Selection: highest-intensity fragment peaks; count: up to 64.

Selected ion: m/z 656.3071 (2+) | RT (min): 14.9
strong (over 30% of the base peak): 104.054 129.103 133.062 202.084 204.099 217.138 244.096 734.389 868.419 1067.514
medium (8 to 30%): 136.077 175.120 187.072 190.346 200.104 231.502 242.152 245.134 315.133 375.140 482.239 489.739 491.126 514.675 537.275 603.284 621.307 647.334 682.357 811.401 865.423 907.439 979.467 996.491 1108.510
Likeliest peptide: SNYKQIMGADAN - 0.99
Modified residues: none
Theoretical neutral mass: 1310.5925 Da
Share of listed intensity explained: 41%
Backbone bonds with an ion: 6 of 11
Protein: Periplasmic binding protein domain (DEACI_2058, A0A8S0WFV9)
Protein positions: 339-350
Taxon: Acididesulfobacillus acetoxydans
Observed mass: 1310.600 Da
Assigned peaks: y1 = 133.062; y2 = 204.099; b2 = 202.084; b5 = 621.307; b6 = 734.389; b7 = 865.423; b10 = 1108.510; y2-17 = 187.072; b5-18 = 603.284; internal GAD = 244.096; internal GADA = 315.133; imm(M) = 104.054; imm(Y) = 136.077
Looks chimeric with: MIAQGETVSYGR, 2+, precursor 656.33. Ions: y1 = 175.120; b2 = 245.134; y4 = 482.239; y6 = 682.357; y7 = 811.401; y8 = 868.419; y10 = 1067.514

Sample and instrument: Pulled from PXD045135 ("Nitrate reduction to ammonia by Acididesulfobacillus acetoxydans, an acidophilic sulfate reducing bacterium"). The biological material was derived from Acididesulfobacillus acetoxydans. Conditions of this sample: strain: DSM 29876; material: cells; medium: anoxic basal medium with glycerol and yeast extract; time: mid-exponential phase; treatment: sulfate as electron acceptor (20 mM sulfate). Protease: trypsin. Peptides were fragmented with HCD and the spectra were recorded on Orbitrap Exploris 480.